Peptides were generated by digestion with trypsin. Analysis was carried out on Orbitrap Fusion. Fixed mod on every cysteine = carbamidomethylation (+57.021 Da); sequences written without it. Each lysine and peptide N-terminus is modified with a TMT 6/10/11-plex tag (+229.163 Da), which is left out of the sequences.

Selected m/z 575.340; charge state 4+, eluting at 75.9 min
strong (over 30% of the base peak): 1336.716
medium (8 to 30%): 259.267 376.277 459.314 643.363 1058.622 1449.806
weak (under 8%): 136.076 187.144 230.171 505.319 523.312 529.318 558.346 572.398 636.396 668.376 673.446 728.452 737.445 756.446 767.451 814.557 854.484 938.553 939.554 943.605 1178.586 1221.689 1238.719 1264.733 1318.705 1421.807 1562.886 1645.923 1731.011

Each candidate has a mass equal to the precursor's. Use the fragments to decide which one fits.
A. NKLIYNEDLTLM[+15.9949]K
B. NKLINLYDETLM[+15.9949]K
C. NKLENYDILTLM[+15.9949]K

C - NKLENYDILTLM[+15.9949]K.

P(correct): 99%
Ions assigned:
ion	m/z
immonium Y	136.08
whole tag	230.17
y1+	376.28
y2-CH4SO+	459.31
y2+	523.31
y3-CH4SO+	572.40
y3+	636.40
b7++	668.38
y4-CH4SO+	673.45
y4+	737.45
b3+	814.56
b4+	943.61
b7-NH3+	1318.71
b10-NH3+	1645.92